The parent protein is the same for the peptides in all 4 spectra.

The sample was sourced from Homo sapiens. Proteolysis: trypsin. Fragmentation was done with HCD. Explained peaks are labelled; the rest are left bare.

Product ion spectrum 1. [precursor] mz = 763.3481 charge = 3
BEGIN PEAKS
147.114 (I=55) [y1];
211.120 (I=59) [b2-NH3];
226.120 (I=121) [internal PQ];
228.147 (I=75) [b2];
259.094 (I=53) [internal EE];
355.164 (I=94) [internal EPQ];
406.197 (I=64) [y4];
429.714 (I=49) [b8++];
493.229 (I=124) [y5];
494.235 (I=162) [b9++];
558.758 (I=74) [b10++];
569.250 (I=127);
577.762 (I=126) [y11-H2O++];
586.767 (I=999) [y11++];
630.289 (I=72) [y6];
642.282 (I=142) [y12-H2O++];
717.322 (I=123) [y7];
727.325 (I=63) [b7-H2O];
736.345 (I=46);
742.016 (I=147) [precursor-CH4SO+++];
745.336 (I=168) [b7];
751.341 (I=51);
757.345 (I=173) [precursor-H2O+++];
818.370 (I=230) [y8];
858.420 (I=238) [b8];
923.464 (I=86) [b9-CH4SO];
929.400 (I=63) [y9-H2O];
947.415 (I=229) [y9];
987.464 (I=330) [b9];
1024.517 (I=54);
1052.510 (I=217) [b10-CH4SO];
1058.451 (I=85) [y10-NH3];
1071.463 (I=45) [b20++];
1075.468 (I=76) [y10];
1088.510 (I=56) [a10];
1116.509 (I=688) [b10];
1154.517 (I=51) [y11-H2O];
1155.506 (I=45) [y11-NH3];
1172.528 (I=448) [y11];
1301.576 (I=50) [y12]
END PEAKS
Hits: {"ARPM[+15.9949]EGSLEEPQETSHSGSDK": "secure, 99%"}

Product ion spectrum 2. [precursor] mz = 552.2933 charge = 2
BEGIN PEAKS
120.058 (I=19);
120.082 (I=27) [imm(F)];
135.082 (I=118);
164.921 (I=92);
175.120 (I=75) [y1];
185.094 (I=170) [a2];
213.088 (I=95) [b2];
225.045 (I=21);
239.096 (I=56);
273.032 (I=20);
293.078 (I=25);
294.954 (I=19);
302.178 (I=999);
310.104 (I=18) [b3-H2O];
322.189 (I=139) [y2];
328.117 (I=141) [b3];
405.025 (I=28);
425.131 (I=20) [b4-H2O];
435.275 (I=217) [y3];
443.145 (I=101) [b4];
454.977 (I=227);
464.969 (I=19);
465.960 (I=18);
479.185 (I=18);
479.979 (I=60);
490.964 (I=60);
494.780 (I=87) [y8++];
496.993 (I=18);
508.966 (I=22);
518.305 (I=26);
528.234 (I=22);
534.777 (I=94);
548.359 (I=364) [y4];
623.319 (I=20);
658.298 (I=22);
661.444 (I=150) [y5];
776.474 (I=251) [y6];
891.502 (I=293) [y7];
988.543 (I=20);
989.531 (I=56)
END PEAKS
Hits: {"N[+0.9840]PDDILLFR": "secure, 99%"}

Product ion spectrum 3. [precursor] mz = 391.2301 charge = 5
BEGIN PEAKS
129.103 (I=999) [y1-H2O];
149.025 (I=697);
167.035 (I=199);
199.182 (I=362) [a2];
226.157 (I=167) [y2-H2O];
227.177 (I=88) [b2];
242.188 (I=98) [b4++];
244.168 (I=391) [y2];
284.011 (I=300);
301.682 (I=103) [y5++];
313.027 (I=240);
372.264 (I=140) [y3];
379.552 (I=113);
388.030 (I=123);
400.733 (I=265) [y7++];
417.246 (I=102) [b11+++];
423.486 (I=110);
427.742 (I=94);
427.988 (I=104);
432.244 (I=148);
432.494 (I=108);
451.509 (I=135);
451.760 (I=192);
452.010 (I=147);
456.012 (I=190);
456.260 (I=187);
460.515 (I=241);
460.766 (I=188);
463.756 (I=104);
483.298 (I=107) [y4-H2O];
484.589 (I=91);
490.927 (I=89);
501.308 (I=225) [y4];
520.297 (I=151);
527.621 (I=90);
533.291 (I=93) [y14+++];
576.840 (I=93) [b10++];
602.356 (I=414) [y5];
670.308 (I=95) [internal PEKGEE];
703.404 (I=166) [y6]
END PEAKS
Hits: {"LLKKPEKGEEPTTEKPK": "secure, 99%"}

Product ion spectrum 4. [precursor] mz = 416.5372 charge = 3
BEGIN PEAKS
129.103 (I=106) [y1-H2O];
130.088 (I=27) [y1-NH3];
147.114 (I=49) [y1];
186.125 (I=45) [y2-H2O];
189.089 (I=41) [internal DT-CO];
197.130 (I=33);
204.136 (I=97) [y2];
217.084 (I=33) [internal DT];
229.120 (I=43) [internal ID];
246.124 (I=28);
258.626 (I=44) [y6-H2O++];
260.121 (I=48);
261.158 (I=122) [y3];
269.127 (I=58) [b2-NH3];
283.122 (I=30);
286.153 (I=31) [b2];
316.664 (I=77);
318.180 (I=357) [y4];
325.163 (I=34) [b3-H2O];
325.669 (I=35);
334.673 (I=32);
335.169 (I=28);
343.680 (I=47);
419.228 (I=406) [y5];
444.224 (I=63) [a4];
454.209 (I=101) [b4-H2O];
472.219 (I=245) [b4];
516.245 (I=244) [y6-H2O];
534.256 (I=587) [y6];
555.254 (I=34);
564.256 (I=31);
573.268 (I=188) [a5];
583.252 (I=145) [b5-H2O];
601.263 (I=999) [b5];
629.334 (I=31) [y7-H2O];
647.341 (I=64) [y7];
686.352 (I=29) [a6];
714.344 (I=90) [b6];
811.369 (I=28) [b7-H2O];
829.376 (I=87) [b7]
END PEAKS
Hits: {"ERGEEIDTGGGK": "secure, 99%"}

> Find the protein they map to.
Regulator of nonsense transcripts 3A (UPF3A, Q9H1J1).

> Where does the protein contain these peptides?
NPDDILLFR (120-128), LLKKPEKGEEPTTEKPK (283-299), ERGEEIDTGGGK (300-311), ARPMEGSLEEPQETSHSGSDK (323-343).

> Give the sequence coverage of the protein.
Of the 476 residues in the protein, the peptides cover 59, or 12%.